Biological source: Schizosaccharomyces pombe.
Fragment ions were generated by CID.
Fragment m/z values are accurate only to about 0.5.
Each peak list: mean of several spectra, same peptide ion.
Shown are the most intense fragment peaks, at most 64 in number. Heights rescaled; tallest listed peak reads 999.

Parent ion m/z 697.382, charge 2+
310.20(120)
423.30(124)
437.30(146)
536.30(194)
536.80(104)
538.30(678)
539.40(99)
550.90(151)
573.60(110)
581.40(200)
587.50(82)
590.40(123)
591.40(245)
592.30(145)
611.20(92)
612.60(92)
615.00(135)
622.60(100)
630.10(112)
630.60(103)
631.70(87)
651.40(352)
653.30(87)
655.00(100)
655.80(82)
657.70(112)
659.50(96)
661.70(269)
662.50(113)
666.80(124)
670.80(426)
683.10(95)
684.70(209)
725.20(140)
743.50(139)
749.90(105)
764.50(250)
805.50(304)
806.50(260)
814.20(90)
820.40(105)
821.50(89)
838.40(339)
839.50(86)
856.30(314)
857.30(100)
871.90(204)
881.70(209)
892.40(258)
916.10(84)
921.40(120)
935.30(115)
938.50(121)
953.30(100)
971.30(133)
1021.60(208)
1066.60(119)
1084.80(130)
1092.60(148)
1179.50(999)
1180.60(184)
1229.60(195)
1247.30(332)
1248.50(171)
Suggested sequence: TLSAEQILDLYK 99%
PTMs: none; Formula: C63H104N14O21; Monoisotopic mass: 1392.7500 Da; Protein: Putative pyridoxal kinase C6F6.11c (SPAC6F6.11c, O14242); Location: 56-67; Protein's organism: Schizosaccharomyces pombe; Stretches of unproven order: T1-L2, Y11-K12
Identified fragments: {"310.20": "y2", "423.30": "y3", "538.30": "y4", "539.40": "y4 isotope", "590.40": "y10++", "651.40": "y5", "743.50": "b7", "764.50": "y6", "838.40": "b8-H2O", "856.30": "b8", "857.30": "b8 isotope", "892.40": "y7", "1021.60": "y8", "1066.60": "b10-H2O", "1092.60": "y9", "1179.50": "y10", "1180.60": "y10 isotope", "1229.60": "b11-H2O"}